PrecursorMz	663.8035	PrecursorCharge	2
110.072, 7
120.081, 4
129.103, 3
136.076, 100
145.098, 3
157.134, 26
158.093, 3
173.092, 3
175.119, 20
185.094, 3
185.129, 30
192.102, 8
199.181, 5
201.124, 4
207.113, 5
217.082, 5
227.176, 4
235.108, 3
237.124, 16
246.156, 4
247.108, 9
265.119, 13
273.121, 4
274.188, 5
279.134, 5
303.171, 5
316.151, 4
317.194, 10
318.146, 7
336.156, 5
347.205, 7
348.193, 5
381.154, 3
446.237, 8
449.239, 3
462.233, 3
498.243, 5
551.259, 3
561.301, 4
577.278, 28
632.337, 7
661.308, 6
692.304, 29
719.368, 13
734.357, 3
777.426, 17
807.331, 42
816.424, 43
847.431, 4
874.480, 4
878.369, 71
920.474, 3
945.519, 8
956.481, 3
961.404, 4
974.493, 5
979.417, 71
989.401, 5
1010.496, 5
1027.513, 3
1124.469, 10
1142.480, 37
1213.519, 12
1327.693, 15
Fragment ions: 136.08 [immonium Y]; 145.10 [int TA-CO]; 157.13 [a2]; 158.09 [y1-NH3]; 173.09 [int TA]; 175.12 [y1]; 185.13 [b2]; 207.11 [int AY-CO]; 235.11 [int AY]; 237.12 [int YT-CO]; 246.16 [y2]; 247.11 [int YT-H2O]; 265.12 [int YT]; 317.19 [y3]; 318.15 [int AYT-H2O]; 336.16 [int AYT]; 348.19 [b3]; 446.24 [y4]; 449.24 [b4]; 577.28 [y5]; 692.30 [y6]; 807.33 [y7]; 878.37 [y8]; 961.40 [y9-H2O]; 979.42 [y9]; 1124.47 [y10-H2O]; 1142.48 [y10]; 1213.52 [y11]
Putative IDs:
* LAYTADDMEAAR (prob. 99%)
Modified residues: none; Calculated mass: 1325.5922 Da; Precursor mass error: +0.2 ppm; Bond coverage: 11 of 11; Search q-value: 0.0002; Protein match: Membrane dipeptidase (Peptidase family M19) (SRIMR7_24930, A0ABY3Z503); Taxon: Streptomyces rimosus; Residues whose order the peaks leave open: none

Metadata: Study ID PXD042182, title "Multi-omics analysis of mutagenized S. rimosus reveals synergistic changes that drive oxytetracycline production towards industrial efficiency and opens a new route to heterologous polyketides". This one is from Streptomyces rimosus subsp. rimosus. Experimental condition: material: cells. The proteins were cleaved with trypsin. Instrument used: Q Exactive HF. Multiply charged fragments may be listed at their singly charged m/z, since the data were charge-deconvoluted.